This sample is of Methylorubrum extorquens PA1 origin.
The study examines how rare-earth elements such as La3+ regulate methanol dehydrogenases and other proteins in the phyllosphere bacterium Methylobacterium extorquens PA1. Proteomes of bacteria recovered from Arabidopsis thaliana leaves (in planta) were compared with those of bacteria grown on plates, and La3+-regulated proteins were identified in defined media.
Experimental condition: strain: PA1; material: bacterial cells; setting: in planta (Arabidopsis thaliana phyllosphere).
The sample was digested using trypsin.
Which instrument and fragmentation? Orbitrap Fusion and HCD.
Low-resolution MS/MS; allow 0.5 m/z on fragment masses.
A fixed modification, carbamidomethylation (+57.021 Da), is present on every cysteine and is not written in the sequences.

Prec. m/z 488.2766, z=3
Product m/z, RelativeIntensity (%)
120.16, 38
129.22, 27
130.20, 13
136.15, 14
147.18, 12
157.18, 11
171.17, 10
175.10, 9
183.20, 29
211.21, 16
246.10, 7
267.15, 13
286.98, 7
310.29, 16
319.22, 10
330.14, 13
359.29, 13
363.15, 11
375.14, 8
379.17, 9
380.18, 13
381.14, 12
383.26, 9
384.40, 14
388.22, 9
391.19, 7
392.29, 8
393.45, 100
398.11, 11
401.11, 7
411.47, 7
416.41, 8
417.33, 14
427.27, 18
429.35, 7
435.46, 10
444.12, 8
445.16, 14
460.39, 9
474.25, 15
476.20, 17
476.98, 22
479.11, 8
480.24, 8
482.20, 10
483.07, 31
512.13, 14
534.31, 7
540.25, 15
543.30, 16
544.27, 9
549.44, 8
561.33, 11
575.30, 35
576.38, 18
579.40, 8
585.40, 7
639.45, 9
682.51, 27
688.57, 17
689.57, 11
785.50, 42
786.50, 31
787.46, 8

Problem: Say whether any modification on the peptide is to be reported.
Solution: No modifications to list.

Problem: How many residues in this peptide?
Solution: It contains 14 residues.

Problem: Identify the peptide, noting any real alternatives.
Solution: YSTVAGVPLTDLVK (confidence 99%)

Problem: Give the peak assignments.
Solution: 136.15 = imm. Y, 147.18 = y1, 246.10 = y2, 359.29 = y3, 388.22 = b8^2, 393.45 = y7^2, 474.25 = y4, 561.33 = b6-H2O, 575.30 = y5, 579.40 = b6, 688.57 = y6, 785.50 = y7

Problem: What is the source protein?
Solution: Malate dehydrogenase (mdh, A9W386), residues 186 to 199.

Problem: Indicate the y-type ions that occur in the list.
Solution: y1, y2, y3, y4, y5, y6 and y7.

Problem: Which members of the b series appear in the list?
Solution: b6 and b8.

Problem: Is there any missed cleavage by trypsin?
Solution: It has none.